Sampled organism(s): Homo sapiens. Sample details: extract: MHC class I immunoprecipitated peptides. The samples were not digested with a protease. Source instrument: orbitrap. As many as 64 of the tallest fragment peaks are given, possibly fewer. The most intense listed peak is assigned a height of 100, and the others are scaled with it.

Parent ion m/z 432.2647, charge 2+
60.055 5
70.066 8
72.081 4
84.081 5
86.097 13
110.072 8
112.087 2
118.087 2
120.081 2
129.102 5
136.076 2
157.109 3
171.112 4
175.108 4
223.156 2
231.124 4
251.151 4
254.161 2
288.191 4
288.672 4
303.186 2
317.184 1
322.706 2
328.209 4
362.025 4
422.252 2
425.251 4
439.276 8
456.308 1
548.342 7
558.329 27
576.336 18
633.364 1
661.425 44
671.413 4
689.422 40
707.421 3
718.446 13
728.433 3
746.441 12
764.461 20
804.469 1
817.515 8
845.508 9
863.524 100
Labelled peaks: 118.087 -> y1 | 175.108 -> y2 | 288.191 -> y3 | 425.251 -> y4 | 707.421 -> y7 | 254.161 -> b2 | 439.276 -> b4 | 576.336 -> b5 | 288.672 -> b5^2 | 689.422 -> b6 | 746.441 -> b7 | 422.252 -> b4-NH3 | 558.329 -> b5-H2O | 671.413 -> b6-H2O | 728.433 -> b7-H2O | 548.342 -> a5 | 661.425 -> a6 | 718.446 -> a7 | 863.524 -> parent | 171.112 -> internal-LG | 223.156 -> internal-HL-CO | 251.151 -> internal-HL | 70.066 -> imm P | 72.081 -> imm V | 84.081 -> imm K-NH3 | 86.097 -> imm L/I | 110.072 -> imm H | 112.087 -> imm R-NH3
Top hit: RPGKHLGV 0.99
Modified residues: none | Bond coverage: 6 of 7 | From protein: Heterogeneous nuclear ribonucleoprotein R (HNRNPR, O43390) | Position in protein: 232-239 | Taxon: Homo sapiens | Residues whose order the peaks leave open: G3-K4